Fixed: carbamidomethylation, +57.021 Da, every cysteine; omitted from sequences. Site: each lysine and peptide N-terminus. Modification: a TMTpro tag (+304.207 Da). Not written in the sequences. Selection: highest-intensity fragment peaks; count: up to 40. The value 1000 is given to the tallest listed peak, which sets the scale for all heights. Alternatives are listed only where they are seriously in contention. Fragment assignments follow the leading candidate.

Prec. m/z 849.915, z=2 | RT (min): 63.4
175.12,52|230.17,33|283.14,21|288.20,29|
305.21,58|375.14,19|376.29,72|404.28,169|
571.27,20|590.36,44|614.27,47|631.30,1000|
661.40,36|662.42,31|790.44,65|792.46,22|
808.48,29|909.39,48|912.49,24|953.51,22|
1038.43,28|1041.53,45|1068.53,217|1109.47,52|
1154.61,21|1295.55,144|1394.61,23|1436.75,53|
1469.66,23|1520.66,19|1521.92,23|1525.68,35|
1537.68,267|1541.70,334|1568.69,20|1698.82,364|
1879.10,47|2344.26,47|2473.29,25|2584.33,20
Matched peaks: y1 at 175.12; y6 at 631.30; y8 at 909.39; y9 at 1038.43; y10 at 1109.47; y11 at 1295.55; b1 at 404.28; b2 at 590.36; b3 at 661.40; b4 at 790.44; b5 at 953.51; b6 at 1068.53; y3-NH3 at 375.14; y6-NH3 at 614.27; a1 at 376.29; precursor at 1698.82; whole tag at 305.21
Match: VWAEYDPAACGR
Confidence in the match: 99%
Runners-up: none close
Mods: only the fixed ones
Elemental formula: C69[13C]7H112N18[15N]2O22S
Share of listed intensity explained: 67%
Bonds covered: 7 of 11
Observed mass: 1697.815 Da

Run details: The sample was taken from Rattus norvegicus. The sample: material: hippocampus; time: young adult (8 weeks old at start); tmt mix: ethanol gavage and water gavage rats; fraction: 23. Proteins were digested with trypsin. Spectrometer: Q Exactive HF.